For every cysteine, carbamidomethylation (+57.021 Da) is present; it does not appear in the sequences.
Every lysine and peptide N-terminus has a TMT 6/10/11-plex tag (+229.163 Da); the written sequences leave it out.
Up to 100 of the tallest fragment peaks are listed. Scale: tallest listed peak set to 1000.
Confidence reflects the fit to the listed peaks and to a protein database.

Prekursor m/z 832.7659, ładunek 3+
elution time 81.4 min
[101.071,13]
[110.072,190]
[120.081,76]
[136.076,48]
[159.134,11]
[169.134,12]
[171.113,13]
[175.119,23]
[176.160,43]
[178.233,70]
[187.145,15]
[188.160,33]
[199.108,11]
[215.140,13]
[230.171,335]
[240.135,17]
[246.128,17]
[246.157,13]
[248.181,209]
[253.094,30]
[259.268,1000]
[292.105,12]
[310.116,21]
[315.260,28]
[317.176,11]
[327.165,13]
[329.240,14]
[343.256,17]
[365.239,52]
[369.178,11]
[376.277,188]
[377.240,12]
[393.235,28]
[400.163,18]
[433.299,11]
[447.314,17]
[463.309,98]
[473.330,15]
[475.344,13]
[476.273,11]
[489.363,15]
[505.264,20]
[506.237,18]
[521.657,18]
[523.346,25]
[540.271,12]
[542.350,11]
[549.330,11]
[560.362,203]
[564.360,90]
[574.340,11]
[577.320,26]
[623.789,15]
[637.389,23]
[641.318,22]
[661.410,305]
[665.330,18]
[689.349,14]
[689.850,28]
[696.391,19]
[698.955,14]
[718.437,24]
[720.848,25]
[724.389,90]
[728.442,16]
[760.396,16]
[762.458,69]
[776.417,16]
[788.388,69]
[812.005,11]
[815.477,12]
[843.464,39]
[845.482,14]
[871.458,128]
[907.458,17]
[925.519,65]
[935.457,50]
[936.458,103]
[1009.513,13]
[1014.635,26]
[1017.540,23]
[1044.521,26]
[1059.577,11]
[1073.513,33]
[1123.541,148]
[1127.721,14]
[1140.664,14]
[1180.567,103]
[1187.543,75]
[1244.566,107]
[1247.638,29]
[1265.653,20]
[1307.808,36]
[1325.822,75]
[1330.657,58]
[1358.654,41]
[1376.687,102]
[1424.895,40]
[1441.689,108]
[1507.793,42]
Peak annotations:
| m/z | ion |
|---|---|
| 376.277 | y1 |
| 463.309 | y2 |
| 564.360 | y3 |
| 661.410 | y4 |
| 762.458 | y5 |
| 925.519 | y6 |
| 393.235 | b1 |
| 540.271 | b2 |
| 641.318 | b3 |
| 788.388 | b4 |
| 935.457 | b5 |
| 1187.543 | b7 |
| 1244.566 | b8 |
| 476.273 | b2-CH4SO |
| 577.320 | b3-CH4SO |
| 724.389 | b4-CH4SO |
| 871.458 | b5-CH4SO |
| 1123.541 | b7-CH4SO |
| 1180.567 | b8-CH4SO |
| 720.848 | b10-H2O++ |
| 1507.793 | b11-CH4SO |
| 365.239 | a1 |
| 760.396 | a4 |
| 907.458 | a5 |
| 310.116 | internal HDG |
| 400.163 | internal FHD |
| 110.072 | immonium H |
| 120.081 | immonium F |
| 136.076 | immonium Y |
| 230.171 | cleaved tag |
Sequences that fit:
  YM(+15.99)TFFHDGLTIYTPTSK - high, 99%
Mods: oxidation on M2 | Elemental formula: C111[13C]8H176N22[15N]2O32S | Monoisotopic mass: 2495.2812 Da | Cleavages seen: 13 of 16 | Protein match: General stress protein 26 (ydaG, P80238) | Protein positions: 34-50 | Taxon: Bacillus subtilis | Order not fixed by the main ion series: H6-D7, L9-I11

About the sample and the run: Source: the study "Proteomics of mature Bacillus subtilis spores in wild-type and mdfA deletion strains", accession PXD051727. Species sampled: Bacillus subtilis PY79. Conditions of this sample: strain: PY79; material: mature spores; extract: high pH reversed-phase peptide fraction; fraction: 6. Enzyme: trypsin. Recorded on Orbitrap Fusion.